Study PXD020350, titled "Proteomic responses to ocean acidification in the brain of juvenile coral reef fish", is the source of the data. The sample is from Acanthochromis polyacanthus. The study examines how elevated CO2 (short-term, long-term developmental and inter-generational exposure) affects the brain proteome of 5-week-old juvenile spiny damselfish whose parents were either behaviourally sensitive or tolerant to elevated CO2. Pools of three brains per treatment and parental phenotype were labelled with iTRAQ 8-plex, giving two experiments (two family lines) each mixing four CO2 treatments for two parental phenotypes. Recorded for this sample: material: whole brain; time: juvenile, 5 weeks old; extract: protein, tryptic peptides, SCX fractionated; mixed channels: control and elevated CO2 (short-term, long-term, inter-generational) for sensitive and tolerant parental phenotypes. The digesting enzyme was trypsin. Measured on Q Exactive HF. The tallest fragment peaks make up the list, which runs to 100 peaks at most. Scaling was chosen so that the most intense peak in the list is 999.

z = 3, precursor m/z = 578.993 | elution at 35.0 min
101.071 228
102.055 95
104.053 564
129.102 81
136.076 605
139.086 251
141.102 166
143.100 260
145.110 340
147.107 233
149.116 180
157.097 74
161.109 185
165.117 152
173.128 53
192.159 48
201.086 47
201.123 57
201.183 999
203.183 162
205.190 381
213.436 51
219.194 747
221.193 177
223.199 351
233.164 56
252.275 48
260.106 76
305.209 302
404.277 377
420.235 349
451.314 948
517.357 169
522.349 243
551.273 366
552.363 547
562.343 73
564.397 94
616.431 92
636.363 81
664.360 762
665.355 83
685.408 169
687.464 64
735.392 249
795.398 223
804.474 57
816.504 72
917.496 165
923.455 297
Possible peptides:
- [iTRAQ8plex]-DMLMQFITK[iTRAQ8plex]: almost certain, 99%
Modifications: an iTRAQ 8-plex tag on the N-terminus and an iTRAQ 8-plex tag on K9; Elemental formula: C64[13C]14H131N17[15N]2O20S2; Monoisotopic mass: 1733.9670 Da; Explained intensity: 37%; Bonds covered: 7 of 8; Measured neutral mass: 1733.957 Da; Order taken from the database: F6-I7
Assigned peaks:
  451.31 y1
  664.36 b3
  104.05 M immonium
  552.36 y2
  551.27 b2
  420.24 b1
  305.21 tag ion
  923.46 b5
  101.07 Q immonium
  795.40 b4
  636.36 a3